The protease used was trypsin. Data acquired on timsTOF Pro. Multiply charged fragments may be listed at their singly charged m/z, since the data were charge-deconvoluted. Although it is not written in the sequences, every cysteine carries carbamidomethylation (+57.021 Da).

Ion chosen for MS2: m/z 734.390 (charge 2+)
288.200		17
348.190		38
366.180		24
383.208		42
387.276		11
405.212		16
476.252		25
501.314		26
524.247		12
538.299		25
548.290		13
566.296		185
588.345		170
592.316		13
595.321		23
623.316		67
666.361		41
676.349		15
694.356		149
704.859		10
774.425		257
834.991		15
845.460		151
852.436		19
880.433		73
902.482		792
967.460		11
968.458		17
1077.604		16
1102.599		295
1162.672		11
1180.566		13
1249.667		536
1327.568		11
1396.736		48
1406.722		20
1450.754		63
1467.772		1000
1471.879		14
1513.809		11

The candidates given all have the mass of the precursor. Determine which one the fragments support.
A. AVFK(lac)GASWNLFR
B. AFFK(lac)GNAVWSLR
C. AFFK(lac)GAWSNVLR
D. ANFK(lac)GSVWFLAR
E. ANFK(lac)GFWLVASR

AFFK(lac)GAWSNVLR, labeled C. b and y ions with a match: 1 for A, 10 for B, 16 for C, 1 for D and 1 for E.

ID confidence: 90%
Fragment assignments: 288.200 -> y2, 348.190 -> internal FK(lac), 366.180 -> b3, 405.212 -> internal FK(lac)G, 476.252 -> internal FK(lac)GA, 501.314 -> y4, 538.299 -> a4, 548.290 -> b4-H2O, 566.296 -> b4, 588.345 -> y5, 595.321 -> a5, 623.316 -> b5, 666.361 -> a6, 676.349 -> b6-H2O, 694.356 -> b6, 774.425 -> y6, 845.460 -> y7, 852.436 -> a7, 880.433 -> b7, 902.482 -> y8, 967.460 -> b8, 1102.599 -> y9, 1180.566 -> b10, 1249.667 -> y10, 1396.736 -> y11, 1467.772 -> p